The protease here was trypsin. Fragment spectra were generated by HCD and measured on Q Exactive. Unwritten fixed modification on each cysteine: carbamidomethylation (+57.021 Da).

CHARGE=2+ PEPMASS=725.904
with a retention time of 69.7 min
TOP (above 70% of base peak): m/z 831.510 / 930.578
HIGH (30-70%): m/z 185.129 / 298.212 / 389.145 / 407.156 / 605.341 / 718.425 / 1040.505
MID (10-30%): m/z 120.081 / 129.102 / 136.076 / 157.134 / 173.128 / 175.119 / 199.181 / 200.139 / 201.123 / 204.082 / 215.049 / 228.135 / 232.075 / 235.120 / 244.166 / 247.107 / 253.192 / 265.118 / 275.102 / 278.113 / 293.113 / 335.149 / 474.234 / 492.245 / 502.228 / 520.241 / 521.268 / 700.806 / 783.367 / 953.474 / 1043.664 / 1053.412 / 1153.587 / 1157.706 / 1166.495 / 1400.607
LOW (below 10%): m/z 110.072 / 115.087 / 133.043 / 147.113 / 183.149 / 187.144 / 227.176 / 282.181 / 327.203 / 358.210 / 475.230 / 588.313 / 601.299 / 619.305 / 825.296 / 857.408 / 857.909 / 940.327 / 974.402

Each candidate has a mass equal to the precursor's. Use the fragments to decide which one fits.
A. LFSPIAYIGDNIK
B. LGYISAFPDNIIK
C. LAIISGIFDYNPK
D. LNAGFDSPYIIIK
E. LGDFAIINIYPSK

C
Matched b and y ions: 1 for A, 2 for B, 10 for C, 2 for D and 1 for E.

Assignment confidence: 99%
Matched peaks:
y1 147.113
y2 244.166
y3 358.210
y4 521.268
y6 783.367
y8 953.474
y9 1040.505
y10 1153.587
b2 185.129
b3 298.212
y1-18 129.102
a2 157.134
immonium F 120.081
immonium Y 136.076